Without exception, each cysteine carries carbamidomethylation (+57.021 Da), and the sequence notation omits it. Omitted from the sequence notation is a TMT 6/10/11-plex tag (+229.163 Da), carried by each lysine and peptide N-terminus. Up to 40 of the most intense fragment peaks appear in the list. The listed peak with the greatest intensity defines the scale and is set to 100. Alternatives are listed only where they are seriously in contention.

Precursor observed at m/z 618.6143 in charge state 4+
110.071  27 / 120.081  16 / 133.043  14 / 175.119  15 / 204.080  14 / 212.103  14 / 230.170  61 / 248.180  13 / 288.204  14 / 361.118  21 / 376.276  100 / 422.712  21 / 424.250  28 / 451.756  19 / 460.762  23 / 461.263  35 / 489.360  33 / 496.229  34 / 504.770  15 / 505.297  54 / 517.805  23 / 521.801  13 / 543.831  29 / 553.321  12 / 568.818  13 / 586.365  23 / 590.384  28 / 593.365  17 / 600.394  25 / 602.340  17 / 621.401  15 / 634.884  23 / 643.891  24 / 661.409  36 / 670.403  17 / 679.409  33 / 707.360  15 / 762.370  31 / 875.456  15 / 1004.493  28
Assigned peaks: y1 = 376.276 | y2 = 489.360 | y4 = 661.409 | b6(2+) = 543.831 | b7(2+) = 593.365 | b8(2+) = 643.891 | b9(2+) = 679.409 | b8-H2O(2+) = 634.884 | b9-H2O(2+) = 670.403 | tag ion = 230.170
Peptide matches: {"VKGDLDVTAPNLEGDLK": "90%"}
PTMs: only the fixed ones
Chemical formula: C101[13C]12H190N23[15N]3O34
Theoretical neutral mass: 2470.4251 Da
Precursor error: +1.2 ppm
Backbone bonds with an ion: 7 of 16
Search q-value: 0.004
Protein's organism: Felis catus

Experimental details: The sample comes from Felis catus. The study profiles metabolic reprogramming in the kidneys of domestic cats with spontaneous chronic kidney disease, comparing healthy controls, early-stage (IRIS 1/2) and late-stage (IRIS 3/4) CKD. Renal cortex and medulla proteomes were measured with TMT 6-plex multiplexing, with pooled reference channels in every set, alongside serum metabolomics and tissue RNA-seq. The peptides result from digestion with trypsin. Analysis was carried out on Orbitrap Fusion Lumos.